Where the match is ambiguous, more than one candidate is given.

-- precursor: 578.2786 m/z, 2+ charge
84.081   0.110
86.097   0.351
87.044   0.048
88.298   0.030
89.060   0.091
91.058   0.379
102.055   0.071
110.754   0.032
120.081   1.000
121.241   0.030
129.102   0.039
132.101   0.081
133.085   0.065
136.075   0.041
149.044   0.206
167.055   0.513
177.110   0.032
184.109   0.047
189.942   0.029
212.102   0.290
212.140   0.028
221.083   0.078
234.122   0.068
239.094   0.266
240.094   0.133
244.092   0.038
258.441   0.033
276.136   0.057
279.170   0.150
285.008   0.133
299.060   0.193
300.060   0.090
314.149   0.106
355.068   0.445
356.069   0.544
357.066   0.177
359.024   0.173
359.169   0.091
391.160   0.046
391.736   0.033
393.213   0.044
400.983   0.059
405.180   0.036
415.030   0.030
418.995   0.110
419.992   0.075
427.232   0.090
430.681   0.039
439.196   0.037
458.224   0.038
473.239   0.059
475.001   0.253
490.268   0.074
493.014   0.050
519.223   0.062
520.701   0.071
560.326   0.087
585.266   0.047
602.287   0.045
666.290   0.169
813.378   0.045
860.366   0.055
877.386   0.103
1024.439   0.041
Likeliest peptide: M(+15.99)KENFPNFL - 99%
Molecular formula: C53H78N12O15S
Error: -0.3 ppm
Matched intensity: 33%
Bond coverage: 7 of 8
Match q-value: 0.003
Precursor neutral mass: 1154.543 Da
Identified fragments: 84.081 [imm(K-NH3)] | 86.097 [imm(L/I)] | 102.055 [imm(E)] | 120.081 [imm(F)] | 132.101 [y1] | 212.140 [b2-CH4SO] | 276.136 [b2] | 279.170 [y2] | 359.169 [int(NFP)] | 391.160 [int(ENF)] | 393.213 [y3] | 405.180 [b3] | 430.681 [b7-NH3²⁺] | 439.196 [b7²⁺] | 473.239 [y4-NH3] | 490.268 [y4] | 519.223 [b4] | 602.287 [b5-CH4SO] | 666.290 [b5] | 860.366 [b7-NH3] | 877.386 [b7]

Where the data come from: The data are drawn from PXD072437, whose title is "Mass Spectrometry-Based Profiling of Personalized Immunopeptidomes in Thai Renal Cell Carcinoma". Sample: Homo sapiens. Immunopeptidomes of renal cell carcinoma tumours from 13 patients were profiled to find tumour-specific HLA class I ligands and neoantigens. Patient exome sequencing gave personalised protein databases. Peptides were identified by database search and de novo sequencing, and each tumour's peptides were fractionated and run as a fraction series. Conditions of this sample: material: kidney tumour tissue; clinical group: renal cell carcinoma; extract: HLA class I immunopeptides (W6/32 immunoprecipitation); fraction: 2. Protease: none. The instrument was Q Exactive HF.